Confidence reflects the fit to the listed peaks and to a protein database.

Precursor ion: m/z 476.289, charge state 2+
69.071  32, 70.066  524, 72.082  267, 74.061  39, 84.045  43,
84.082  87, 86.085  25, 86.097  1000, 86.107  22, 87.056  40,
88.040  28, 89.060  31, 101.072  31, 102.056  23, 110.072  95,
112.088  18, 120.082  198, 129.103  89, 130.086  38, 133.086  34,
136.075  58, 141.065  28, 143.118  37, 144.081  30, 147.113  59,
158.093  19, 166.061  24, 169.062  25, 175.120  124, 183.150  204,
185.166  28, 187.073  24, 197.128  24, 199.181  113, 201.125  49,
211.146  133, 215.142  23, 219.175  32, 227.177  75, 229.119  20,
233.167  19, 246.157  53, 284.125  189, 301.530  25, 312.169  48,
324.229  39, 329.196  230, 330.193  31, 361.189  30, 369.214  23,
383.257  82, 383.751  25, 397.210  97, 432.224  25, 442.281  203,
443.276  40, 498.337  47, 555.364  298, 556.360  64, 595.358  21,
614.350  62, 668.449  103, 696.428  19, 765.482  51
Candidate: (fo)-SAPLLLPGR
Conf.: fairly high, 85%
Other candidates: none found
Mods: formylation on the N-terminus; Chemical formula: C43H74N12O12; Bond coverage: 6 of 8; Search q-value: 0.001; Protein match: NAD(P) transhydrogenase, mitochondrial (NNT, Q13423); Organism: Homo sapiens; Neutral mass: 950.563 Da
Peak identities: 70.07 [imm P]; 86.10 [imm L/I]; 88.04 [a1]; 112.09 [imm R-NH3]; 158.09 [y1-NH3]; 169.06 [b2-H2O]; 175.12 [y1]; 183.15 [internal PL-CO]; 187.07 [b2]; 199.18 [internal LL-CO]; 211.15 [internal PL]; 227.18 [internal LL]; 284.13 [b3]; 312.17 [y3-NH3]; 324.23 [internal PLL]; 329.20 [y3]; 369.21 [a4]; 383.26 [y7²⁺]; 397.21 [b4]; 442.28 [y4]; 555.36 [y5]; 668.45 [y6]

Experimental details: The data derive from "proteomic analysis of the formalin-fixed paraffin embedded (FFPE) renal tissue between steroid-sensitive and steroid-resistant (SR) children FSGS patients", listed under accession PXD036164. This one is from Homo sapiens. FFPE sections deparaffinized (xylene, ethanol series), lysed/reduced/alkylated at 99°C, trypsin digested, C18 desalted; EASY-nLC 1200 C18 75 min gradient on Q Exactive HF-X, DDA, HCD. Conditions of this sample: material: kidney biopsy, formalin-fixed paraffin-embedded; clinical group: focal segmental glomerulosclerosis (children). Enzymatic digestion was performed using trypsin. Fragmentation technique: HCD.